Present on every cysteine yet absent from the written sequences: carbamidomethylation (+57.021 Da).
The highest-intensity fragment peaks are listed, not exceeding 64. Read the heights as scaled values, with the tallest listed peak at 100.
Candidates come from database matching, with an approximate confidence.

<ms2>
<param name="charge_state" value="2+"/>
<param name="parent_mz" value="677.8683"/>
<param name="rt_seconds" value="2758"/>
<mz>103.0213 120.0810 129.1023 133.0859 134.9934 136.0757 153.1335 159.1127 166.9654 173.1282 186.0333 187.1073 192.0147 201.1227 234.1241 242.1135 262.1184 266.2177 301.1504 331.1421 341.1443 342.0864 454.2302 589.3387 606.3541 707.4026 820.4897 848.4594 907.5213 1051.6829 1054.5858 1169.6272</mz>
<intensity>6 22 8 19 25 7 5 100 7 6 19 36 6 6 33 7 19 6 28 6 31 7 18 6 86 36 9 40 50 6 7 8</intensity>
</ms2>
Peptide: SVNFSLTPNEIK(+6.02) [confident, 99%]
Modified residues: a heavy SILAC label on K12; Chemical formula: C54[13C]6H97N15O20; Monoisotopic mass: 1353.7236 Da; Precursor error: -1.1 ppm; Species: Mus musculus; Order not fixed by the main ion series: S1-V2, P8-E10
Identified fragments:
| m/z | ion |
|---|---|
| 120.0810 | immonium F |
| 153.1335 | y1 |
| 159.1127 | a2 |
| 173.1282 | internal-SL-CO |
| 187.1073 | b2 |
| 201.1227 | internal-SL |
| 234.1241 | internal-NF-CO |
| 262.1184 | internal-NF |
| 266.2177 | y2 |
| 301.1504 | b3 |
| 341.1443 | internal-PNE |
| 454.2302 | internal-PNEI |
| 606.3541 | y5 |
| 707.4026 | y6 |
| 820.4897 | y7 |
| 907.5213 | y8 |
| 1054.5858 | y9 |

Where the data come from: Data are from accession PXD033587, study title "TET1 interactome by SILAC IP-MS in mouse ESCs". Derived from Mus musculus. Proteolysis was carried out with trypsin. These are HCD spectra acquired on LTQ Orbitrap Velos.